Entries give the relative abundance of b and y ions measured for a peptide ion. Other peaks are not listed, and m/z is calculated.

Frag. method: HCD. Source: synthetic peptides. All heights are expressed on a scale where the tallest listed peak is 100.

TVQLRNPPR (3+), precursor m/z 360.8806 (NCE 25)
175.119 1 y1
185.116 1 y3^2
201.123 5 b2
272.172 1 y2
299.687 1 b5^2
320.188 1 y5^2
329.182 1 b3
369.224 3 y3
376.730 8 y6^2
440.759 100 y7^2
483.267 2 y4
490.293 24 y8^2
598.367 1 b5
639.369 1 y5
712.410 1 b6

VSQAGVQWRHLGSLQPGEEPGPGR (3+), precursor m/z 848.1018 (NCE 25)
175.119 4 y1
187.108 9 b2
315.166 11 b3
386.203 9 b4
448.217 14 y9^2
483.267 19 y5
575.299 15 b10^2
612.304 6 y12^2
612.310 6 y6
631.841 17 b11^2
660.352 8 b12^2
703.868 9 b13^2
760.410 17 b14^2
824.439 100 b15^2
843.937 8 y16^2
895.427 93 y9
936.977 9 y17^2
1001.006 13 y18^2
1023.485 13 y10
1030.519 9 b19^2
1079.045 25 b20^2
1079.051 25 y20^2
1114.570 16 y21^2
1178.599 10 y22^2
1280.623 9 y13
1393.707 8 y14

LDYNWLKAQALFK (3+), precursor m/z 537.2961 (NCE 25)
147.113 2 y1
229.118 18 b2
294.181 4 y2
339.203 1 y6^2
392.182 1 b3
403.250 3 y7^2
407.265 1 y3
459.792 4 y8^2
478.302 2 y4
502.764 1 b8^2
506.225 1 b4
552.832 9 y9^2
566.793 1 b9^2
602.311 1 b10^2
606.361 1 y5
609.853 13 y10^2
658.854 1 b11^2
677.398 6 y6
691.385 85 y11^2
748.898 100 y12^2
805.493 5 y7
918.577 3 y8
1104.656 1 y9
1203.616 1 b10
1316.700 1 b11